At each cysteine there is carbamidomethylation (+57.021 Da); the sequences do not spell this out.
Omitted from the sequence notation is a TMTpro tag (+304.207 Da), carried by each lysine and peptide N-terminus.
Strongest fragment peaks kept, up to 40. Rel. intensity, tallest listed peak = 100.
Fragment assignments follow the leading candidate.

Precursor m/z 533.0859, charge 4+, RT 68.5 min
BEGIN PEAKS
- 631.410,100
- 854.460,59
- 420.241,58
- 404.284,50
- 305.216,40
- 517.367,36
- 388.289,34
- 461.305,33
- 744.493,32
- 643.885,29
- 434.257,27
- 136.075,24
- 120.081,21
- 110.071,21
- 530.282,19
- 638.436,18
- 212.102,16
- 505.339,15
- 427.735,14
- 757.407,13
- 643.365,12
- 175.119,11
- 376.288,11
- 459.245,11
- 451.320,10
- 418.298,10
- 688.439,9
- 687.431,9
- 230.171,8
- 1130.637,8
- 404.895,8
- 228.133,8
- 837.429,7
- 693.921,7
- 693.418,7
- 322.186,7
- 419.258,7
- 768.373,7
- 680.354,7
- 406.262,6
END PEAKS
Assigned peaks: 175.119: y1 +R | 322.186: y2 +F | 459.245: y3 +H | 530.282: y4 +A | 643.365: y5 +I | 757.407: y6 +N | 854.460: y7 +P | 427.735: y7²⁺ | 643.885: y8²⁺ +K | 693.418: y9²⁺ +V | 404.284: b1 +V | 517.367: b2 +L | 631.410: b3 +N | 744.493: b4 +I | 638.436: b6²⁺ +VK | 837.429: y7-NH3 | 376.288: a1 | 212.102: int. PN | 228.133: int. LN | 680.354: int. PNIAHF | 110.071: imm. H | 120.081: imm. F | 305.216: whole tag | 693.921: y9²⁺+i
Possible sequences:
  VLNIVKPNIAHFR (0.99)
Mass error: +0.7 ppm
Intensity explained: 67%
Bond coverage: 12 of 12
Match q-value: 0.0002
Protein's organism: Homo sapiens

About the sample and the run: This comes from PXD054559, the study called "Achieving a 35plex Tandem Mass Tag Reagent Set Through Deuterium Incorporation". Organism(s): Homo sapiens. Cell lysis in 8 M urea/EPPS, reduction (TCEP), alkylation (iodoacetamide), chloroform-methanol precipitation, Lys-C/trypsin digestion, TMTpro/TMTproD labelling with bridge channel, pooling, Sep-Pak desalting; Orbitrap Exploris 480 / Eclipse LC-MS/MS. Conditions of this sample: material: cells. The digesting enzyme was trypsin. Fragmentation type: HCD.